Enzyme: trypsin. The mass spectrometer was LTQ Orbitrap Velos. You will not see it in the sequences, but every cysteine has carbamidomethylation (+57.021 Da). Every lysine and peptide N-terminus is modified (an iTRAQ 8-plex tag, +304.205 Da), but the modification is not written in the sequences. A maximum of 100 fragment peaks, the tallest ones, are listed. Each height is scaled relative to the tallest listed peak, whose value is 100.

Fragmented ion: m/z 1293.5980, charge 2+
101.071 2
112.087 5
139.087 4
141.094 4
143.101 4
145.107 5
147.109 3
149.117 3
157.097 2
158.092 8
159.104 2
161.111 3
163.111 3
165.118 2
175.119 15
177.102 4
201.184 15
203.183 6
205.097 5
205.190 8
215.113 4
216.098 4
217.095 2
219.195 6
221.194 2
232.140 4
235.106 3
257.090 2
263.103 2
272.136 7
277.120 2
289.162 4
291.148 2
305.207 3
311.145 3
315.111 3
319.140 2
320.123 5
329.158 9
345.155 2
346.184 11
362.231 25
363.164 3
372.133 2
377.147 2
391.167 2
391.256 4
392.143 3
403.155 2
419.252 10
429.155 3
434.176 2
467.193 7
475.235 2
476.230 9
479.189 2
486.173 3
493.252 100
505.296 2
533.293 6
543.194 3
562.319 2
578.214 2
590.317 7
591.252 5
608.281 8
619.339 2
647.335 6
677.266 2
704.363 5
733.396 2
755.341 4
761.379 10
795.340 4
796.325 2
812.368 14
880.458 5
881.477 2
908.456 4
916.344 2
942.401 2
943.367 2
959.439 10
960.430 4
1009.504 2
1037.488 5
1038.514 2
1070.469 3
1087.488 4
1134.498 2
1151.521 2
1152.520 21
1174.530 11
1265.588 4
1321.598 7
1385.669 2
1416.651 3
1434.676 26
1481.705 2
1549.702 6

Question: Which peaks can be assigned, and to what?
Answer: 175.119 (y1 +R); 232.140 (y2 +G); 289.162 (y3 +G); 346.184 (y4 +G); 493.252 (y5 +F); 608.281 (y6 +D); 755.341 (y7 +F); 812.368 (y8 +G); 959.439 (y9 +F); 1087.488 (y10 +Q); 1174.530 (y11 +S); 1321.598 (y12 +F); 1434.676 (y13 +L); 1549.702 (y14 +D); 362.231 (b1 +G); 419.252 (b2 +G); 533.293 (b4 +GG); 590.317 (b5 +G); 647.335 (b6 +G); 704.363 (b7 +G); 761.379 (b8 +G); 908.456 (b9 +F); 1037.488 (b10 +E); 1152.520 (b11 +D); 1265.588 (b12 +L); 158.092 (y1-NH3); 215.113 (y2-NH3); 272.136 (y3-NH3); 329.158 (y4-NH3); 476.230 (y5-NH3); 591.252 (y6-NH3); 795.340 (y8-NH3); 942.401 (y9-NH3); 1070.469 (y10-NH3); 1416.651 (y13-H2O); 1134.498 (b11-H2O); 1481.705 (b14-H2O); 391.256 (a2); 880.458 (a9); 1009.504 (a10); 177.102 (internal GF-CO); 205.097 (internal GF); 216.098 (internal SQ); 217.095 (internal FS-H2O); 235.106 (internal FS); 263.103 (internal FD); 277.120 (internal FE); 319.140 (internal GGGF); 320.123 (internal GFD); 345.155 (internal FSQ-H2O); 363.164 (internal FSQ); 377.147 (internal DFGG); 392.143 (internal FED); 467.193 (internal FGFD); 101.071 (imm(Q)); 112.087 (imm(R-NH3))

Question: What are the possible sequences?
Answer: GGGGGGGGFEDLFSQFGFDFGGGR
Confidence: 99%